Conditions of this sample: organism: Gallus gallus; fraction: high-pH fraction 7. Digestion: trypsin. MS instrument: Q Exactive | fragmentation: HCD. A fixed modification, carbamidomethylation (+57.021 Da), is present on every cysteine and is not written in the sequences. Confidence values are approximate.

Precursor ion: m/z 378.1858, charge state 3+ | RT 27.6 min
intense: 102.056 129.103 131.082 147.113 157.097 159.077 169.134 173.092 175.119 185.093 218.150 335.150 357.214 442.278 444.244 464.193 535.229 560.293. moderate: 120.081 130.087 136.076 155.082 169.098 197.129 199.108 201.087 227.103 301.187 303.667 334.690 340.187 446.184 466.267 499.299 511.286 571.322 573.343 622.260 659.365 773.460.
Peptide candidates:
1. KLDPGSAECR (99%)
PTMs: only the fixed ones
Theoretical neutral mass: 1131.5343 Da
Precursor mass error: +1.2 ppm
Matched intensity: 29%
Neutral mass: 1131.536 Da
Assigned peaks: y1 at 175.119, y2 at 335.150, y3 at 464.193, y4 at 535.229, y5 at 622.260, y8 2+ at 446.184, b3 at 357.214, b5 at 511.286, b3-NH3 at 340.187, imm. E at 102.056